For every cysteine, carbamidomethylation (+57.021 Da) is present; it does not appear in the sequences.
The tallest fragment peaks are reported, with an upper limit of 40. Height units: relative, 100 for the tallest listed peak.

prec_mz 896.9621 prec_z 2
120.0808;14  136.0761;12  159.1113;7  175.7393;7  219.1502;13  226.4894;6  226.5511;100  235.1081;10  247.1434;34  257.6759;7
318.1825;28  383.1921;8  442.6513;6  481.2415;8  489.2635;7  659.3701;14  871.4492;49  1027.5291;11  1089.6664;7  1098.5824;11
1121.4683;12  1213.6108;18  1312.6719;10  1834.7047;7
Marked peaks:
489.2635 → y4+
659.3701 → y6+ +GL
871.4492 → y8+ +PD
1027.5291 → y10+ +GV
1098.5824 → y11+ +A
1213.6108 → y12+ +D
1312.6719 → y13+ +V
247.1434 → b2+ +VF
318.1825 → b3+ +A
481.2415 → b4+ +Y
219.1502 → a2+
235.1081 → internal AY
383.1921 → internal PDGL
120.0808 → immonium F
136.0761 → immonium Y
Top hit: VFAYVDAGVPDGLQVDK (0.99)
Modified residues: none | Monoisotopic mass: 1791.9043 Da | Matched intensity: 61% | Backbone bonds with an ion: 9 of 16 | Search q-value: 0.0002 | Neutral mass: 1791.910 Da

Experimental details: Sample source (organism): Fomitopsis pinicola. Peptides were produced with trypsin as the protease. MS/MS acquired on Orbitrap Exploris 480.